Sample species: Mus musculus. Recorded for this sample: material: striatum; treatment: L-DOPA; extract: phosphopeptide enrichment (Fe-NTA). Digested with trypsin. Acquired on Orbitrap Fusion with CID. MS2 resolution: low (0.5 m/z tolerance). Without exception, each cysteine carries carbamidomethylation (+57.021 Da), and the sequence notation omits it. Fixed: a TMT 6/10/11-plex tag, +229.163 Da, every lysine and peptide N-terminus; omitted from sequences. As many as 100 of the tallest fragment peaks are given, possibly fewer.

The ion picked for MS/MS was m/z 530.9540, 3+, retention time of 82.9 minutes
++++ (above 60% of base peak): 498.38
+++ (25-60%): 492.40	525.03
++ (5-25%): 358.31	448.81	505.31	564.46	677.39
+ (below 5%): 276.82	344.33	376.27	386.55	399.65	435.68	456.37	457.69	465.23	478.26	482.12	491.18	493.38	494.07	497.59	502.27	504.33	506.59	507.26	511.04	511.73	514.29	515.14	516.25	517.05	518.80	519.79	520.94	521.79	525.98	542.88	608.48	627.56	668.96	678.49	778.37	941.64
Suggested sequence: RPS[+79.9663]YTLGMK - 0.95
Modifications: phosphorylation on S3
Calculated mass: 1589.8406 Da
Mass error: -0.3 ppm
Intensity explained: 70%
Protein match: Signal-induced proliferation-associated 1-like protein 1 (Sipa1l1, Q8C0T5)
Species: Mus musculus
Measured neutral mass: 1589.840 Da
Stretches of unproven order: R1-Y4
Ions assigned:
  276.82 b(3)-H3PO4++
  376.27 y(1)
  448.81 b(5)-H2O++
  498.38 p-H3PO4+++
  505.31 b(6)-H2O++
  507.26 y(2)
  514.29 b(6)++
  525.03 p-H2O+++
  542.88 b(7)++
  564.46 y(3)
  677.39 y(4)
  678.49 y(4) M+1
  778.37 y(5)